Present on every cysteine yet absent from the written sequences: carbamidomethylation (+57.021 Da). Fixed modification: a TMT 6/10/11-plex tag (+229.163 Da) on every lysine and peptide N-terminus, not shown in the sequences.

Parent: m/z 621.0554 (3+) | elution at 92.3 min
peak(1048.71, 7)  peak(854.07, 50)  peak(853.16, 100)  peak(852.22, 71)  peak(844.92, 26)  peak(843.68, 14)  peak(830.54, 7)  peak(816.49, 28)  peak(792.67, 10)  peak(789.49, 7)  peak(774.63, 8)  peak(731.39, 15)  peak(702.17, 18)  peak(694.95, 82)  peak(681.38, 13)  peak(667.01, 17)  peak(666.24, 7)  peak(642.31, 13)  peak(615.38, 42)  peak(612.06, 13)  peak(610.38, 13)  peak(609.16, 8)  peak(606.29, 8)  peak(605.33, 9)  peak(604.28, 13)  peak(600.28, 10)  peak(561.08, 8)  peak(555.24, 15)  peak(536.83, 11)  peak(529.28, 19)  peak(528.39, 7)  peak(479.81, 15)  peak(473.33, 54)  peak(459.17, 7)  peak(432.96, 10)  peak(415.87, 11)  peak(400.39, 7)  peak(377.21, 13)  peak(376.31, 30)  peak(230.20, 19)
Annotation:
376.31: y1
473.33: y2
830.54: y3
415.87: y3^2
479.81: y4^2
536.83: y5^2
610.38: y6^2
667.01: y7^2
731.39: y8^2
400.39: b2
529.28: b3
642.31: b4
789.49: b5
694.95: b8^2
615.38: p-18^3
First choice: GIELFNQKPK (confident, 99%)
Mass error: +0.1 ppm
Cleavages seen: 8 of 9
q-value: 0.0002
Protein match: Brefeldin A-inhibited guanine nucleotide-exchange protein 2 (PAPYR_459, A0ABQ8UZJ6)
Protein positions: 729-738
Protein's organism: Paratrimastix pyriformis
Neutral mass: 1860.144 Da

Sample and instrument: The specimen is from Paratrimastix pyriformis. Experimental condition: material: cells; tmt channels: differential centrifugation subcellular fractions (LOPIT). Peptides were produced with trypsin as the protease. Data were collected with CID fragmentation on Orbitrap Fusion. Low-resolution MS/MS; allow 0.5 m/z on fragment masses.